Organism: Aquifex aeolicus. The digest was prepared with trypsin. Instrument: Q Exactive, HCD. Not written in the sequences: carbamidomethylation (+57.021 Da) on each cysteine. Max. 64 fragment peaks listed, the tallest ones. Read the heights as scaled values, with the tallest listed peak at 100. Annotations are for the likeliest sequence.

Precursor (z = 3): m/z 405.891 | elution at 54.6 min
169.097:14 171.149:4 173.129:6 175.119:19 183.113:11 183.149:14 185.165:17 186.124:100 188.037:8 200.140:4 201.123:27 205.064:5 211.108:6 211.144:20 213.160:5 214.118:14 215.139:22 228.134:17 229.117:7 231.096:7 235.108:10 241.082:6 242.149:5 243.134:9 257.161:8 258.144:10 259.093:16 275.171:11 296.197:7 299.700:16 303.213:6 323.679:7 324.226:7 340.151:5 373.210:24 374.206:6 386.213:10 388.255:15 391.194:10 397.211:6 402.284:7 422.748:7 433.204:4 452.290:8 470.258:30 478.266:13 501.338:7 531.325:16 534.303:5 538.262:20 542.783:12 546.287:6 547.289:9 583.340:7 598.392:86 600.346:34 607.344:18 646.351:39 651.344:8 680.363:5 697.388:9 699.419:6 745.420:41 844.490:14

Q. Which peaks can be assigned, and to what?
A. 175.119 -> y1 +R; 303.213 -> y2 +K; 402.284 -> y3 +V; 531.325 -> y4 +E; 646.351 -> y5 +D; 323.679 -> y5 2+; 745.420 -> y6 +V; 373.210 -> y6 2+; 844.490 -> y7 +V; 422.748 -> y7 2+; 243.134 -> b2 +IE; 257.161 -> y4-H2O 2+; 478.266 -> y8-H2O 2+; 542.783 -> y9-H2O 2+; 215.139 -> a2

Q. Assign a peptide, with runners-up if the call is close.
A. IEEVVDEVKR, probability 0.99

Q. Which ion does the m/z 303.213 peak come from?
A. m/z 303.213 is labelled y2, which refers to the last 2 residues (KR), charge 1+.

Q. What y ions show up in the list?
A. y1, y2, y3, y4, y5, y6 and y7.

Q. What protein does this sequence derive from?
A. Ribonuclease Y (rny, O67622), residues 322 to 331.